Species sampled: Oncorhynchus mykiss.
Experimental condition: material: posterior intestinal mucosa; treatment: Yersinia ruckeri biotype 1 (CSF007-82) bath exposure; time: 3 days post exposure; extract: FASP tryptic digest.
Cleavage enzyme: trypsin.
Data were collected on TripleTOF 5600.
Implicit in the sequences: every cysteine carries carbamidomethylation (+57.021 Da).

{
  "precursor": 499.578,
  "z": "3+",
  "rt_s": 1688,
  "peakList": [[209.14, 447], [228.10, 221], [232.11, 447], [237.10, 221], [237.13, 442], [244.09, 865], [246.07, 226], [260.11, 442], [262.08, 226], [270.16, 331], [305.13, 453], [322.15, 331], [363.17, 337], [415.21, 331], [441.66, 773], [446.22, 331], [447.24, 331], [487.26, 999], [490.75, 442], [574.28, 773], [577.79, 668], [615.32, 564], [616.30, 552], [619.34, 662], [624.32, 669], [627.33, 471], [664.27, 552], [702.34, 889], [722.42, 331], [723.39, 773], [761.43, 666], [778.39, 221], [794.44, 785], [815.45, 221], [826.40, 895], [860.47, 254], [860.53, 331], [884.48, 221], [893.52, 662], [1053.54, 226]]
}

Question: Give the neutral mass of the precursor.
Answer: 1495.712 Da, from (m/z − 1.00728) × 3.

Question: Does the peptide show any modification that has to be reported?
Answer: No modifications to list.

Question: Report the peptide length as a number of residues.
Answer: The peptide has 15 residues.

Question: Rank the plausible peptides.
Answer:
  GGEVTCVAVHPGGTR: confident

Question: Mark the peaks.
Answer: [(487.26, "y5"), (624.32, "y6"), (723.39, "y7"), (794.44, "y8"), (1053.54, "y10"), (577.79, "y11++"), (627.33, "y12++"), (244.09, "b3")]

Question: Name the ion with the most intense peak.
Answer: m/z 487.26 is identified as y5, representing the last 5 residues (PGGTR), charge 1+.

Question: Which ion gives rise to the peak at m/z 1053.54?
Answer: m/z 1053.54 represents y10, namely the last 10 residues (CVAVHPGGTR), charge 1+.

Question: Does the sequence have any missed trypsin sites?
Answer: Missed sites: 0.

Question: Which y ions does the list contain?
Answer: y5, y6, y7, y8, y10, y11 and y12.